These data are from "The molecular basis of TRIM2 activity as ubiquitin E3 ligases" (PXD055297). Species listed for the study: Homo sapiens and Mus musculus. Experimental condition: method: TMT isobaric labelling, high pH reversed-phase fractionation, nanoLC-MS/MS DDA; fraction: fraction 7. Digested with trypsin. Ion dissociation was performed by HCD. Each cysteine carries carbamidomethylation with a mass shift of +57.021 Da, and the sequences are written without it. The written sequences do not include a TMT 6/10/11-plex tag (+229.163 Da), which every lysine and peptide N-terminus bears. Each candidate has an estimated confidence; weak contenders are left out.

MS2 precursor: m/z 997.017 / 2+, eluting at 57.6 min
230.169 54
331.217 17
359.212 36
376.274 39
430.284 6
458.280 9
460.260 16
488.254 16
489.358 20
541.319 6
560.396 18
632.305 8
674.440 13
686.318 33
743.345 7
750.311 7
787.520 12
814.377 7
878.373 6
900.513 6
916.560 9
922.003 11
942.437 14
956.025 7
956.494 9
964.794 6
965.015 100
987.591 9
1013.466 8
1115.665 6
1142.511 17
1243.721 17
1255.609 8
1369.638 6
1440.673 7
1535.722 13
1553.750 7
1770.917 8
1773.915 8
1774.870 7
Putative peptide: EEM[+15.9949]DGAQAELNALK - 99%
Mods: oxidation on M3; Molecular formula: C78[13C]8H143N19[15N]2O30S; Matched intensity: 80%; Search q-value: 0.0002; Stretches of unproven order: M3-D4, G5-A6
Matched peaks: intact tag at 230.169, a1 at 331.217, b1 at 359.212, y1 at 376.274, a2 at 460.260, b2 at 488.254, y2 at 489.358, y3 at 560.396, y4 at 674.440, b4-CH4SO at 686.318, b4 at 750.311, y5 at 787.520, b6-CH4SO at 814.377, b6 at 878.373, y6 at 916.560, b7-CH4SO at 942.437, prec-CH4SO^2 at 965.015, y7 at 987.591, b8-CH4SO at 1013.466, y8 at 1115.665, b9-CH4SO at 1142.511, y10 at 1243.721, b11-CH4SO at 1369.638, b12-CH4SO at 1440.673, b13-CH4SO at 1553.750